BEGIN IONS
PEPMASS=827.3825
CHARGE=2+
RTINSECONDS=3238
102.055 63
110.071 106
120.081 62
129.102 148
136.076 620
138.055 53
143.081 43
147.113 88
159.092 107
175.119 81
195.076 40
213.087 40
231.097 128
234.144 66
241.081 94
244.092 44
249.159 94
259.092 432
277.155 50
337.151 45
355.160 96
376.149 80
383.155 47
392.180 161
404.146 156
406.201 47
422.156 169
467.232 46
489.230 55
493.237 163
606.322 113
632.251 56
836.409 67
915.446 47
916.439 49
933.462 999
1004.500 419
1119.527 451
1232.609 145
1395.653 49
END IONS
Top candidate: EEYLDAPTEISSGSR
Certainty: 0.99
Close rivals: n/a
Chemical formula: C69H108N18O29
Precursor mass error: -1.5 ppm
Matched intensity: 81%
Backbone bonds with an ion: 10 of 14
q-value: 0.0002
Stretches of unproven order: T8-E9, S12-S14
Matched peaks: 175.119 = y1 | 406.201 = y4 | 493.237 = y5 | 606.322 = y6 | 836.409 = y8 | 933.462 = y9 | 467.232 = y9++ | 1004.500 = y10 | 1119.527 = y11 | 1232.609 = y12 | 1395.653 = y13 | 259.092 = b2 | 422.156 = b3 | 915.446 = y9-H2O | 916.439 = y9-NH3 | 241.081 = b2-H2O | 404.146 = b3-H2O | 632.251 = b5-H2O | 102.055 = a1 | 231.097 = a2 | 249.159 = int. YL-CO | 277.155 = int. YL | 392.180 = int. YLD | 136.076 = Imm-Y

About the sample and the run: Source species: Drosophila melanogaster. Proteins were cut into peptides with trypsin. Measured on Q Exactive (HCD).